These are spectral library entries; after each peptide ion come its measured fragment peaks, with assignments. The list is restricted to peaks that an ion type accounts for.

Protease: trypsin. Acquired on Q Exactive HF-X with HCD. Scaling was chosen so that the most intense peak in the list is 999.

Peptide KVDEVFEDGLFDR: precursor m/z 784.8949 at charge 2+
(101.109, 148) <a1>
(120.083, 73) <immonium F>
(175.121, 589) <y1>
(200.178, 93) <a2>
(210.164, 86) <b2-18>
(211.147, 83) <b2-17>
(215.106, 43) <int(VD)>
(228.174, 239) <b2>
(245.080, 92) <int(DE)>
(273.124, 36) <y2-17>
(290.148, 62) <y2>
(325.191, 105) <b3-18>
(343.202, 309) <b3>
(344.150, 210) <int(VDE)>
(437.221, 109) <y3>
(454.237, 94) <b4-18>
(455.223, 78) <b4-17>
(472.247, 113) <b4>
(543.321, 274) <a5>
(553.306, 63) <b5-18>
(554.294, 50) <b5-17>
(571.317, 245) <b5>
(607.329, 842) <y5>
(690.390, 47) <a6>
(718.390, 91) <b6>
(722.358, 264) <y6>
(775.892, 81) <prec-18^2>
(776.387, 162) <prec-17^2>
(847.431, 48) <b7>
(851.400, 332) <y7>
(962.459, 129) <b8>
(998.471, 999) <y8>
(1097.541, 385) <y9>
(1208.573, 39) <y10-18>
(1226.589, 283) <y10>
(1341.615, 812) <y11>
(1440.685, 310) <y12>
Conf.: 99%

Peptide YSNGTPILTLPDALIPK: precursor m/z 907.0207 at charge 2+
(129.104, 77) <y1-18>
(136.078, 423) <immonium Y>
(147.115, 78) <y1>
(223.111, 58) <a2>
(226.158, 104) <y2-18>
(244.169, 897) <y2>
(251.106, 100) <b2>
(255.112, 160) <int(NGT-18)>
(259.107, 66) <int(SNG)>
(273.123, 107) <int(NGT)>
(284.128, 57) <int(PDA)>
(324.232, 129) <int(PIL)>
(347.140, 68) <b3-18>
(357.254, 114) <y3>
(360.155, 70) <int(SNGT)>
(365.149, 60) <b3>
(397.214, 127) <int(LPDA)>
(422.173, 100) <b4>
(495.226, 133) <a5>
(505.211, 416) <b5-18>
(510.298, 241) <int(PDALI)>
(523.222, 227) <b5>
(538.364, 131) <int(PILTL)>
(541.379, 121) <y5>
(645.914, 130) <y12^2>
(696.435, 40) <y13^2>
(715.348, 54) <b7-18>
(716.341, 39) <b7-17>
(753.461, 449) <y7>
(866.542, 143) <y8>
(898.516, 71) <prec-17^2>
(967.594, 286) <y9>
(1042.563, 48) <b10-18>
(1080.680, 299) <y10>
(1193.765, 60) <y11>
(1290.821, 999) <y12>
Conf.: 99%

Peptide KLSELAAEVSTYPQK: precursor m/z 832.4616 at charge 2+
(101.109, 50) <a1>
(129.104, 679) <y1-18>
(130.089, 48) <y1-17>
(136.078, 118) <immonium Y>
(147.115, 108) <y1>
(198.127, 34) <int(PQ-28)>
(214.195, 23) <a2>
(217.085, 21) <int(SE)>
(224.179, 37) <b2-18>
(226.122, 259) <int(PQ)>
(242.190, 135) <b2>
(257.164, 31) <y2-18>
(258.148, 42) <y2-17>
(275.175, 49) <y2>
(311.212, 18) <b3-18>
(312.160, 27) <int(LSE-18)>
(329.222, 34) <b3>
(330.172, 63) <int(LSE)>
(354.219, 49) <y3-18>
(355.201, 50) <y3-17>
(372.229, 999) <y3>
(401.209, 45) <int(SELA)>
(430.275, 19) <a4>
(440.256, 32) <b4-18>
(443.257, 17) <int(LSEL)>
(458.271, 57) <b4>
(535.295, 129) <y4>
(543.360, 81) <a5>
(553.339, 28) <b5-18>
(571.353, 119) <b5>
(614.397, 44) <a6>
(642.390, 104) <b6>
(713.432, 63) <b7>
(723.377, 152) <y6>
(822.448, 115) <y7>
(823.453, 125) <prec-18^2>
(842.475, 74) <b8>
(941.544, 85) <b9>
(951.489, 122) <y8>
(1022.529, 205) <y9>
(1028.578, 32) <b10>
(1093.569, 263) <y10>
(1111.617, 48) <b11-18>
(1129.623, 47) <b11>
(1206.654, 100) <y11>
(1264.703, 27) <a12>
(1274.673, 67) <b12-18>
(1292.690, 153) <b12>
(1335.704, 32) <y12>
(1422.729, 170) <y13>
(1518.797, 25) <y14-17>
(1535.817, 65) <y14>
Conf.: 99%